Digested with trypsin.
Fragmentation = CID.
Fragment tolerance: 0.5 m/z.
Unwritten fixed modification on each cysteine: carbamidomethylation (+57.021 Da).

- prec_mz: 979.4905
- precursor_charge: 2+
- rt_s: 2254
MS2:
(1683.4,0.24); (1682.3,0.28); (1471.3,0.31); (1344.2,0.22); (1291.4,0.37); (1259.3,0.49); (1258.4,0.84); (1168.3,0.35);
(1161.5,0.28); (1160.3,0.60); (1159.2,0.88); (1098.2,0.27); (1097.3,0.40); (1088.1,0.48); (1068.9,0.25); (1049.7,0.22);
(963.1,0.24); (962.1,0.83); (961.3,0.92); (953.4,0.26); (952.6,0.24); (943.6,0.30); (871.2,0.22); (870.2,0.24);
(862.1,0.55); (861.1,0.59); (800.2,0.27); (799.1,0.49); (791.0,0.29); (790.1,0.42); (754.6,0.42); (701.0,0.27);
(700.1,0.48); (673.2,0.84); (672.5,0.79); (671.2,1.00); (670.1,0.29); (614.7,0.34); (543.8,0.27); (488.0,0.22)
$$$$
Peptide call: YASQHLVANIASTNPDTR
Conf.: very likely
Could also be: none found
PTMs: none | Molecular formula: C83H132N26O29 | Monoisotopic mass: 1956.9654 Da | Matched intensity: 45% | Bond coverage: 7 of 17 | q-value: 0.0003 | Precursor neutral mass: 1956.966 Da
Assignments: [(488.0, "y4"), (790.1, "y7"), (861.1, "y8"), (1088.1, "y10"), (1159.2, "y11"), (1258.4, "y12"), (754.6, "y14^2"), (700.1, "b6"), (799.1, "b7"), (870.2, "b8"), (1097.3, "b10"), (1168.3, "b11"), (701.0, "b6 isotope"), (800.2, "b7 isotope"), (1098.2, "b10 isotope"), (1160.3, "y11 isotope"), (1259.3, "y12 isotope")]